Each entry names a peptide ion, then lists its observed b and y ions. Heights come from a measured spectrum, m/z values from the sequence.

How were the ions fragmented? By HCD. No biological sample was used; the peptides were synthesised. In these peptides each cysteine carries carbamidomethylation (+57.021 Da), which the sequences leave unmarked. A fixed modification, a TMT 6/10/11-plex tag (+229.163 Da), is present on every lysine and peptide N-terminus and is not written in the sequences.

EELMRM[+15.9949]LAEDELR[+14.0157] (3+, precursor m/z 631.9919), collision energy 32
189.1346 38 y1
302.2187 100 y2
359.2128 6 b1
431.2613 42 y3
444.7442 23 b5 2+
488.2554 11 b2
518.2618 6 b6 2+
546.2882 10 y4
574.8039 2 b7 2+
601.3395 20 b3
610.3224 65 b8 2+
674.8438 9 b9 2+
675.3308 16 y5
703.8602 6 y11 2+
732.3572 44 b10 2+
746.3679 20 y6
796.8785 59 b11 2+
853.4205 12 b12 2+
859.4520 15 y7
1006.4874 4 y8

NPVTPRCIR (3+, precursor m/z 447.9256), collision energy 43
175.1190 19 y1
288.2030 3 y2
344.2131 100 b1
351.1974 5 y5 2+
441.2659 6 b2
447.7716 3 b6 2+
499.7818 9 y8 2+
540.3343 6 b3
641.3820 3 b4

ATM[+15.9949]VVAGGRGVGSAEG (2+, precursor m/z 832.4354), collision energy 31
301.2073 100 b1
402.2550 50 b2
794.9194 100 b15 2+
846.4064 50 y10
917.4435 50 y11
1016.5120 50 y12

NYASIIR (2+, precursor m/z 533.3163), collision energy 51
175.1190 100 y1
288.2030 11 y2
344.2131 63 b1
401.2871 3 y3
488.3191 6 y4
507.2765 72 b2
559.3562 5 y5
578.3136 70 b3
665.3456 44 b4
722.4196 4 y6

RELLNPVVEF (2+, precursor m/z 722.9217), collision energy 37
166.0863 5 y1
295.1288 1 y2
386.2713 2 b1
428.2661 44 b5 2+
476.7925 100 b6 2+
515.3139 2 b2
526.3267 53 b7 2+
575.8609 14 b8 2+
590.3184 1 y5
628.3979 2 b3
640.3822 9 b9 2+
741.4821 7 b4
855.5250 44 b5
952.5778 4 b6
1051.6461 14 b7
1150.7146 4 b8
1279.7572 2 b9

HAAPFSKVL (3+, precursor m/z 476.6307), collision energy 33
132.1019 2 y1
184.1182 3 b1 2+
219.6367 15 b2 2+
231.1703 5 y2
255.1553 21 b3 2+
303.6817 6 b4 2+
367.2291 21 b1
377.2159 2 b5 2+
420.7319 2 b6 2+
438.2662 35 b2
460.2943 11 y6 2+
509.3033 100 b3
588.4282 9 y3
599.3608 18 b7 2+
648.8951 2 b8 2+
675.4603 24 y4
753.4245 1 b5
822.5287 8 y5
919.5814 5 y6

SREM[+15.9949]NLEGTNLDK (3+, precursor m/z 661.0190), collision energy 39
237.1553 5 b2 2+
301.6766 7 b3 2+
317.2022 2 b1
375.1943 3 b4 2+
376.2757 100 y1
432.2158 8 b5 2+
473.3033 3 b2
488.7578 4 b6 2+
491.3027 70 y2
553.2791 12 b7 2+
581.7899 4 b8 2+
602.3459 3 b3
604.3867 31 y3
632.3137 3 b9 2+
689.3351 8 b10 2+
718.4297 26 y4
803.3906 4 b12 2+
819.4774 6 y5
863.4243 3 b5
876.4988 28 y6
1005.5414 6 y7

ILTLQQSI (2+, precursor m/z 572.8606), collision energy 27
132.1019 11 y1
219.1339 52 y2
343.2543 9 b1
347.1925 17 y3
456.3383 13 b2
475.2511 3 y4
557.3860 51 b3
670.4701 80 b4
798.5287 100 b5
926.5872 42 b6
1013.6193 4 b7

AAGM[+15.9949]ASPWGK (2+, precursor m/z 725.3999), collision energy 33
301.2073 40 b1
372.2444 31 b2
376.2757 19 y1
429.2659 16 b3
433.2972 32 y2
576.3013 10 b4
619.3765 9 y3
647.3384 15 b5
716.4293 100 y4
734.3704 27 b6
803.4613 26 y5
874.4984 17 y6
1017.5025 3 b8
1078.5553 5 y8
1149.5924 5 y9

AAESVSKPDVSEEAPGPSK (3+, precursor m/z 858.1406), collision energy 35
280.6839 3 y3 2+
301.2073 12 b1
357.7210 6 y5 2+
372.2444 8 b2
376.2757 11 y1
393.2396 1 y6 2+
463.3078 4 y2
501.2870 14 b3
560.3605 18 y3
566.3423 24 b7 2+
588.3190 10 b4
617.3820 19 y4
672.3822 86 b9 2+
687.3875 10 b5
714.4348 100 y5
721.9164 11 b10 2+
765.4324 9 b11 2+
774.4195 8 b6
785.4719 21 y6
829.9537 18 b12 2+
894.4750 40 b13 2+
900.0012 3 y13 2+
914.5145 7 y7
929.9935 27 b14 2+
943.5172 7 y14 2+
978.5200 2 b15 2+
993.0514 1 y15 2+
1007.0307 3 b16 2+
1036.5674 5 y16 2+
1043.5570 7 y8
1099.0731 1 b18 2+
1101.0887 3 y17 2+
1130.5891 11 y9
1131.6774 10 b7
1136.6073 6 y18 2+
1229.6575 17 y10
1343.7571 4 b9
1441.7372 17 y12
1658.9001 1 b12
1787.9427 4 b13
1858.9799 4 b14